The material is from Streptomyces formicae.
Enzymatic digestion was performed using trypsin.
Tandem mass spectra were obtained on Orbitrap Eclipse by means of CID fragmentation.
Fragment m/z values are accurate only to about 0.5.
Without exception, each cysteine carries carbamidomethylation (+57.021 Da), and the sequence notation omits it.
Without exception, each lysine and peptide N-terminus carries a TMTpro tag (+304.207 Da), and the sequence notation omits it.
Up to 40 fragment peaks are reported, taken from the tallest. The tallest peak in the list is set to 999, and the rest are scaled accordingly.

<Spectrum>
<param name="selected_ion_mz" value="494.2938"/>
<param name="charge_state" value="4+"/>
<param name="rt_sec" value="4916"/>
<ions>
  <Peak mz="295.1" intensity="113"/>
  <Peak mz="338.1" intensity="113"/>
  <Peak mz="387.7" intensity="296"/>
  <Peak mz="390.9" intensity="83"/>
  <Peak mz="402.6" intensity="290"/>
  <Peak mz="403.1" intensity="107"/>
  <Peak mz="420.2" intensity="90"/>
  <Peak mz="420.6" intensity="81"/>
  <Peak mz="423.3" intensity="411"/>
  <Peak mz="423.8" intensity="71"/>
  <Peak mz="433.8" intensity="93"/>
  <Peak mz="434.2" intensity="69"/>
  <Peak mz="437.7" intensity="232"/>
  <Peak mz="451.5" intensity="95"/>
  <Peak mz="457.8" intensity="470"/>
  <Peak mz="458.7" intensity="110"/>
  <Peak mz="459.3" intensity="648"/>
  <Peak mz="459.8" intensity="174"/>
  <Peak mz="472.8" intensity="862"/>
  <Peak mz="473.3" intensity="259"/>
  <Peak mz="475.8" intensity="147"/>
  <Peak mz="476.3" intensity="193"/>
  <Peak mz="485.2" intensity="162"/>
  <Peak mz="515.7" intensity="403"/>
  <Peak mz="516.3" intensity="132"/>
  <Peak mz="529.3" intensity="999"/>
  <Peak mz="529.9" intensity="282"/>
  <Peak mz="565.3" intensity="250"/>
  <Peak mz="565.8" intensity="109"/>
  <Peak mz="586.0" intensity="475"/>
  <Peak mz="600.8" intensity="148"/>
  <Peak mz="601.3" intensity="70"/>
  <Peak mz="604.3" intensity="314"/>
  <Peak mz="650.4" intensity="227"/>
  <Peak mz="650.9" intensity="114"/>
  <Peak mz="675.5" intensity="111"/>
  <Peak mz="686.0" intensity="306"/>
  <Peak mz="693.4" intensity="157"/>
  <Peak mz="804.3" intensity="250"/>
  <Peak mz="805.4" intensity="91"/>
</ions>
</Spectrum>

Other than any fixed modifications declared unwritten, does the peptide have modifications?
No, there is none to report.

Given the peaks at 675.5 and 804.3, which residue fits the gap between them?
Subtraction gives 128.8, which matches the residue mass of glutamate (E) (129.0).

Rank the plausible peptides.
DAIAELIVAEHGK, probability 99%

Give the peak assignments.
387.7 = y4(2+); 420.2 = b1; 423.3 = y5(2+); 451.5 = y1; 457.8 = y10(3+); 459.3 = b6(2+); 472.8 = y6(2+); 515.7 = b7(2+); 529.3 = y7(2+); 565.3 = b8(2+); 586.0 = y8(2+); 600.8 = b9(2+); 604.3 = b3; 650.4 = y9(2+); 675.5 = b4; 686.0 = y10(2+); 804.3 = b5; 805.4 = b5 iso1

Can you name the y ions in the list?
y1, y4, y5, y6, y7, y8, y9 and y10.

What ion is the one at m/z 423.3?
What appears at m/z 423.3 is y5(2+), namely the last 5 residues (AEHGK), charge 2+.